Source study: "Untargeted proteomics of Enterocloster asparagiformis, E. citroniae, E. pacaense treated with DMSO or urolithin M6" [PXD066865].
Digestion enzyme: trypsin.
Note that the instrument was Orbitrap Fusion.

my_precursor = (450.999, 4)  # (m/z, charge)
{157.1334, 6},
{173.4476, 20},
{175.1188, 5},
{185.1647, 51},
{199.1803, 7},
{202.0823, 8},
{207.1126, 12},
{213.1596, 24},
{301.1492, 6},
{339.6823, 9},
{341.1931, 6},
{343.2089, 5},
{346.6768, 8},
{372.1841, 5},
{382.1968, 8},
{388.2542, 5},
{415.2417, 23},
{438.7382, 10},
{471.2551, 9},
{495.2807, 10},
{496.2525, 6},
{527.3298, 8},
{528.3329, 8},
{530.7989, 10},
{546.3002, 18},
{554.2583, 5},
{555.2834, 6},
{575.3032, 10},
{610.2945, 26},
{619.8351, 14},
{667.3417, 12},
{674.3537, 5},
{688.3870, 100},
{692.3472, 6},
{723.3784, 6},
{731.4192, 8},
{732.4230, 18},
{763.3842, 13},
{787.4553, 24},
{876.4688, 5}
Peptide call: EDIRNIAIIAHVDHGK
How sure: 90%
Modifications: none; Calculated mass: 1799.9642 Da; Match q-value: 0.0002; Protein: Large ribosomal subunit assembly factor BipA (typA, C0D125); Measured neutral mass: 1799.967 Da
Fragment ions:
y3: 341.19
y6^2: 346.68
y7^2: 382.20
y8^2: 438.74
y9^2: 495.28
b4-H2O: 496.25
y10^2: 530.80
y5: 555.28
b5-H2O: 610.29
y6: 692.35
b6-H2O: 723.38
y7: 763.38
y8: 876.47